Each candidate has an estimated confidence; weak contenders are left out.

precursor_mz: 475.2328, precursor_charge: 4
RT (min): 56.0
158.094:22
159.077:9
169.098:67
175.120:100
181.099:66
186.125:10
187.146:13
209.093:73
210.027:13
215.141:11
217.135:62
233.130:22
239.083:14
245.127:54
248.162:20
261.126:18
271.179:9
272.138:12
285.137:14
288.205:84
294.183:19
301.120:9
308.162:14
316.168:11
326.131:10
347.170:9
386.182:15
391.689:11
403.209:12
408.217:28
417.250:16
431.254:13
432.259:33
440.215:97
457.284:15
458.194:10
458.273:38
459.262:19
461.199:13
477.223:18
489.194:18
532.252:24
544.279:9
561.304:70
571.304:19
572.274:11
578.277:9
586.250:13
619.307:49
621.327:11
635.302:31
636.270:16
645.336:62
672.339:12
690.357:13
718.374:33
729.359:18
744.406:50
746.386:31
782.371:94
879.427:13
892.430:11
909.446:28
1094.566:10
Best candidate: APFGM(+15.99)HFK(+57.02)YGQSGEIR, 70%; APFGMH(+15.99)FK(+57.02)YGQSGEIR, 15%; another sequence or form, 15%
Peak assignments, assuming the first: 158.094 is y1-NH3, 169.098 is b2, 175.120 is y1, 271.179 is y2-NH3, 288.205 is y2, 316.168 is b3, 417.250 is y3, 489.194 is FGM(+15.99)H internal, 544.279 is y5-NH3, 561.304 is y5, 586.250 is PFGM(+15.99)H internal, 621.327 is y10^2, 672.339 is y6-NH3, 729.359 is y7-NH3, 746.386 is y7, 892.430 is y8-NH3, 909.446 is y8, 1094.566 is y9

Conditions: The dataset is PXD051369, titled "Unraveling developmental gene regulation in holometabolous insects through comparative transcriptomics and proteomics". The sample material stems from Bombyx mori. Recorded for this sample: material: whole animal; time: egg, freshly laid (white); stage: egg. Protease used: trypsin. Spectra from Orbitrap Exploris 480, fragmentation method HCD.